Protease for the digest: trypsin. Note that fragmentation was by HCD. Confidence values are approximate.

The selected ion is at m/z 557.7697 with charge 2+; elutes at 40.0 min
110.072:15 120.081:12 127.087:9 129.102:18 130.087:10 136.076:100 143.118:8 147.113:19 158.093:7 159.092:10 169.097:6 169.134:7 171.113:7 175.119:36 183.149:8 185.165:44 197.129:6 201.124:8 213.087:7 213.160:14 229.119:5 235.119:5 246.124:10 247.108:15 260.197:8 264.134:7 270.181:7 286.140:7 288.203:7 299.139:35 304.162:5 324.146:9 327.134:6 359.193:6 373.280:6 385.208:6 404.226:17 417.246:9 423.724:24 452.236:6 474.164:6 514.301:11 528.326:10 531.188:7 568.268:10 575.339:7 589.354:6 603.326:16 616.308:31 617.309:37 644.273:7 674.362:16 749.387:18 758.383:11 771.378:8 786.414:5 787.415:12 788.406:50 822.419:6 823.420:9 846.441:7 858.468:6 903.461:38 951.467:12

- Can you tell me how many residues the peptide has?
  8 residues.

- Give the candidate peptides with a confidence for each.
  YYNAWIER
Match probability: 0.99

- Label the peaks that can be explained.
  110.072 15 ?
120.081 12 ?
127.087 9 ?
129.102 18 ?
130.087 10 ?
136.076 100 imm(Y)
143.118 8 ?
147.113 19 ?
158.093 7 y1-NH3
159.092 10 imm(W)
169.097 6 ?
169.134 7 ?
171.113 7 ?
175.119 36 y1
183.149 8 ?
185.165 44 ?
197.129 6 ?
201.124 8 ?
213.087 7 ?
213.160 14 ?
229.119 5 ?
235.119 5 ?
246.124 10 ?
247.108 15 ?
260.197 8 ?
264.134 7 ?
270.181 7 ?
286.140 7 ?
288.203 7 ?
299.139 35 a2
304.162 5 y2
324.146 9 ?
327.134 6 b2
359.193 6 ?
373.280 6 ?
385.208 6 ?
404.226 17 ?
417.246 9 y3
423.724 24 ?
452.236 6 ?
474.164 6 ?
514.301 11 ?
528.326 10 ?
531.188 7 ?
568.268 10 ?
575.339 7 ?
589.354 6 ?
603.326 16 y4
616.308 31 ?
617.309 37 ?
644.273 7 ?
674.362 16 y5
749.387 18 ?
758.383 11 ?
771.378 8 y6-NH3
786.414 5 ?
787.415 12 ?
788.406 50 y6
822.419 6 ?
823.420 9 ?
846.441 7 ?
858.468 6 ?
903.461 38 ?
951.467 12 y7
Probably co-isolated: VLGPC(cam)SEILK/2 at m/z 558.31, with y1 147.113, b2 213.160, y2 260.197, b3 270.181, y3 373.280, y5 589.354, y6 749.387, y7 846.441, y8 903.461